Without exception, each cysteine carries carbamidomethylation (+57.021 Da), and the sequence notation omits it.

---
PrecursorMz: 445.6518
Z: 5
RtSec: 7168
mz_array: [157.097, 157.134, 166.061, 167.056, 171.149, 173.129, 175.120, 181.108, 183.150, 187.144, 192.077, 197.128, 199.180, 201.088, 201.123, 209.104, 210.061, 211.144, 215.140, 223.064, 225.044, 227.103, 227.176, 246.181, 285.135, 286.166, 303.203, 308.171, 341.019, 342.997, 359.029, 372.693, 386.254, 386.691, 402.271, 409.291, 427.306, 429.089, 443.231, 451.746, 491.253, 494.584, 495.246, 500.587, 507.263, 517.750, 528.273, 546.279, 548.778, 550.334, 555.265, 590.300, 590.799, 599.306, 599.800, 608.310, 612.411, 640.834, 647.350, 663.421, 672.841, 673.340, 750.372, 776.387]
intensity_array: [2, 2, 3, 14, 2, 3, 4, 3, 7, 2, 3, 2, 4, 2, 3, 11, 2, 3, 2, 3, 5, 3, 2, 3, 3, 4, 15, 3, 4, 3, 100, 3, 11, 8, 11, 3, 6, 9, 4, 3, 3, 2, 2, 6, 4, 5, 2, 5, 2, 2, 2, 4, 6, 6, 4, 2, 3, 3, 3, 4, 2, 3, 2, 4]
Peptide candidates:
  AHVTHPELQTTFHLPIVGVK (0.99)
Modifications: none
Formula: C103H162N28O27
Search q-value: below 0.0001
Organism: Caenorhabditis elegans
Measured neutral mass: 2223.223 Da
Fragment assignments:
- 303.203: y3
- 402.271: y4
- 209.104: b2
- 386.691: b7++
- 599.306: b11-H2O++
- 500.587: b13+++
- 546.279: b5
- 599.800: b11-NH3++
- 507.263: b9++
- 443.231: b8++
- 308.171: b3
- 612.411: y6
- 673.340: b12-H2O++ isotope
- 246.181: y2
- 181.108: a2
- 608.310: b11++
- 750.372: b13++
- 528.273: b5-H2O
- 548.778: b10-H2O++
- 672.841: b12-H2O++

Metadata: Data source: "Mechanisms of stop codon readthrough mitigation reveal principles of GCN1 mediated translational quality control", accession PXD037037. The study's record names Caenorhabditis elegans and Homo sapiens. Proteins were subjected to digestion with trypsin. Instrument used: Q Exactive HF. Fragmentation used: HCD.